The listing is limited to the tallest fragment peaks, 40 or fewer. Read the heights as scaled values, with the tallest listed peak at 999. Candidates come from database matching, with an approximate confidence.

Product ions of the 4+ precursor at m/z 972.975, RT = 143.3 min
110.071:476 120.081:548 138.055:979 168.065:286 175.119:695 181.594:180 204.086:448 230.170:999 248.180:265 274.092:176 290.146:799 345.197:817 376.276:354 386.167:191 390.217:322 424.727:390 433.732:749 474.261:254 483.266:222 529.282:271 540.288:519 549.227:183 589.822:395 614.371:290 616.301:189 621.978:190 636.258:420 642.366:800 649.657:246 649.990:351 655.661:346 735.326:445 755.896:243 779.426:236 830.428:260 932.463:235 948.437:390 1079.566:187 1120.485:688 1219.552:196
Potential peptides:
  (tmt)-DPSIHSVNVFQGHTDTVTSAVFTVGDNVVSGSDDR	0.99
Explained intensity: 77%
Cleavages seen: 19 of 34
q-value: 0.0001
Species: Sus scrofa
Observed mass: 3887.871 Da
Annotated peaks:
- 175.119: y1+
- 290.146: y2+
- 549.227: y5+
- 636.258: y6+
- 735.326: y7+
- 948.437: y9+
- 1120.485: y11+
- 1219.552: y12+
- 345.197: b1+
- 529.282: b3+
- 642.366: b4+
- 779.426: b5+
- 390.217: b5++
- 433.732: b6++
- 483.266: b7++
- 1079.566: b8+
- 540.288: b8++
- 589.822: b9++
- 755.896: b12++
- 932.463: b15++
- 621.978: b15+++
- 655.661: b16+++
- 424.727: b6-H2O++
- 474.261: b7-H2O++
- 614.371: a4+
- 386.167: internal VGDN
- 110.071: immonium H
- 120.081: immonium F
- 230.170: intact tag

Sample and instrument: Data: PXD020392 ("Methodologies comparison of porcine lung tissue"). Source species: Sus scrofa domesticus. Sample conditions: material: lung tissue; tmt mix: control and hydrogen sulfide inhalation lung samples; fraction: fraction 4. The peptides result from digestion with trypsin. The peptide ions were fragmented by HCD; the mass spectrometer was Orbitrap Fusion Lumos.